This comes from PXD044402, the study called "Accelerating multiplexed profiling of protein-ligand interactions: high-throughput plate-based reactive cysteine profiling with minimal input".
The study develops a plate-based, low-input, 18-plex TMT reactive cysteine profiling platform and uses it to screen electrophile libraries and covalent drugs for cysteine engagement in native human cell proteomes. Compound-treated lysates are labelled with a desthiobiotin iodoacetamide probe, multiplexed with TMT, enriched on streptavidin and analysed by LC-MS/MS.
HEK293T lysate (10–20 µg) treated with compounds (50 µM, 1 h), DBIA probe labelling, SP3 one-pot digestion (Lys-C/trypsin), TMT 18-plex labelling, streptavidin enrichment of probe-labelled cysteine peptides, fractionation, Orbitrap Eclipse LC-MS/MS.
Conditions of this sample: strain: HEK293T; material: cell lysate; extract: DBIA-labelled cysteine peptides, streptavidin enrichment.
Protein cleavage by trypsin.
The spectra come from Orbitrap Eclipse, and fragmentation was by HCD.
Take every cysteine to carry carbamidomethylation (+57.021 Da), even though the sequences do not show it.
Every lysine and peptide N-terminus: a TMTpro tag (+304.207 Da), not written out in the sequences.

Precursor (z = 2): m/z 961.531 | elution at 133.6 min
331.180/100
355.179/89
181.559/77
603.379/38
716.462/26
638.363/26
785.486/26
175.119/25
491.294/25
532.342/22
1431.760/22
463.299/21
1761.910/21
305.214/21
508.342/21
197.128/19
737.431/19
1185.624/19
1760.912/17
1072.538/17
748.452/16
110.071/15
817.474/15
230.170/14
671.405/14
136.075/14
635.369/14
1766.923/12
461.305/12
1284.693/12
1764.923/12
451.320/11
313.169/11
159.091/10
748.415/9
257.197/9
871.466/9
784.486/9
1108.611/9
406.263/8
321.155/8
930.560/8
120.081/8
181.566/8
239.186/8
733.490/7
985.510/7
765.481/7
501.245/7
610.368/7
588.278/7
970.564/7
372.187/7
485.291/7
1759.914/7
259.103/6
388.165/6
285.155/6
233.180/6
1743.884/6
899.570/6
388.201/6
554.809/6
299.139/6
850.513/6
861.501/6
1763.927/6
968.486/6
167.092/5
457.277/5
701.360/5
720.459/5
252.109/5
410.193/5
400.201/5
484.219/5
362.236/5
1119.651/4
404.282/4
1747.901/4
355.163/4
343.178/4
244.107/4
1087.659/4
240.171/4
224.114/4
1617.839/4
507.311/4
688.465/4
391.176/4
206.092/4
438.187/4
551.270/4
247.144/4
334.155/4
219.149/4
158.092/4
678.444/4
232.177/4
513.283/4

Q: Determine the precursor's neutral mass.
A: It comes to 1921.047 Da, via (m/z − 1.00728) × 2.

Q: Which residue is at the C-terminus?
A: Arginine (R)

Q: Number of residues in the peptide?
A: The peptide is 13 residues long.

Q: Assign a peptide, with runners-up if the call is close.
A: WFVLSNGLLSYYR
Match confidence: confident, 99%

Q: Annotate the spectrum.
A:
mz,ion
120.081,F immonium
136.075,Y immonium
158.092,y1-NH3
159.091,W immonium
175.119,y1
259.103,internal SNG
285.155,internal NGL
305.214,intact tag
321.155,y2-NH3
372.187,internal LSNG
463.299,a1
484.219,y3-NH3
491.294,b1
501.245,y3
588.278,y4
610.368,a2
638.363,b2
701.360,y5
737.431,b3
850.513,b4
871.466,y7
968.486,y8-NH3
985.510,y8
1072.538,y9
1108.611,b7
1185.624,y10
1284.693,y11
1431.760,y12

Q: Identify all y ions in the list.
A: y1, y3, y4, y5, y7, y8, y9, y10, y11 and y12.

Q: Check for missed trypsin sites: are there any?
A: No missed sites.

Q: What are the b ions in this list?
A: b1, b2, b3, b4 and b7.

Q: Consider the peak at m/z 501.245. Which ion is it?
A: Identity of m/z 501.245: y3 - the last 3 residues (YYR), charge 1+.